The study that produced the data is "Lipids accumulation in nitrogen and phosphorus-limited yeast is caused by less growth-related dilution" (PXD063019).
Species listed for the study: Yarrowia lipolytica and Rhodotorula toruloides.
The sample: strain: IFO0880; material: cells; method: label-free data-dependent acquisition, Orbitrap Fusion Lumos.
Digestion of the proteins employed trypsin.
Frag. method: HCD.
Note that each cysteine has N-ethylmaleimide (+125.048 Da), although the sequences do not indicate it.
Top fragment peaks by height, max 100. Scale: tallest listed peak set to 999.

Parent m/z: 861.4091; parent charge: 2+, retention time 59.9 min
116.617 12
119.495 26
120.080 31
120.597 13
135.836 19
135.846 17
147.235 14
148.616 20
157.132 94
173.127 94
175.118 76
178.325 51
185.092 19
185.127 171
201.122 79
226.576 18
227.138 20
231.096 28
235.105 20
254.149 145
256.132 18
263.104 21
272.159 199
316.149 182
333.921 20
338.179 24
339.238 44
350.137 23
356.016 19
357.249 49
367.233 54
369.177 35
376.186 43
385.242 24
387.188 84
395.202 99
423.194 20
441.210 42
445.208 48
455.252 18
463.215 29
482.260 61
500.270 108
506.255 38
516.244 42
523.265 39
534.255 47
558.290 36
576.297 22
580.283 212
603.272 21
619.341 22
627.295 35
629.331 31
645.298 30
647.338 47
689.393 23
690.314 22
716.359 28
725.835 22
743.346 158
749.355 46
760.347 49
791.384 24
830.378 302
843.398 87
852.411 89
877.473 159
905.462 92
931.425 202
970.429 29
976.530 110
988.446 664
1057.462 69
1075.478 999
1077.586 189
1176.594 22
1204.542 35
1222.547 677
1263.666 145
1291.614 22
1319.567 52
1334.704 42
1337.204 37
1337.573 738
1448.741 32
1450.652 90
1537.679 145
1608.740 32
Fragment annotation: Imm-F at 120.08, a2 at 157.13, int(SL-CO) at 173.13, y1 at 175.12, b2 at 185.13, int(SL) at 201.12, int(FS) at 235.11, b3-H2O at 254.15, int(DF) at 263.10, b3 at 272.16, int(SLD) at 316.15, y2 at 338.18, int(DFS) at 350.14, a4 at 357.25, b4-H2O at 367.23, int(LDF) at 376.19, b4 at 385.24, int(ASLD) at 387.19, y3 at 395.20, int(SLDF) at 463.22, b5-H2O at 482.26, b5 at 500.27, y4 at 523.27, y5 at 580.28, a6 at 619.34, b6-H2O at 629.33, b6 at 647.34, b7-H2O at 716.36, y13²⁺ at 725.84, y6 at 743.35, y14-H2O²⁺ at 760.35, b8 at 791.38, y7 at 830.38, precursor-H2O²⁺ at 852.41, y8 at 931.43, y9-H2O at 970.43, y9 at 988.45, y10-H2O at 1057.46, y10 at 1075.48, y11-H2O at 1204.54, y11 at 1222.55, y12-H2O at 1319.57, y12 at 1337.57, y13 at 1450.65, y14 at 1537.68, y15 at 1608.74
Best match: LASLDFSGTSYGQGYR
Assignment confidence: confident, 99%
Calculated monoisotopic mass: 1720.8057 Da
Precursor error: -1.2 ppm
Share of listed intensity explained: 78%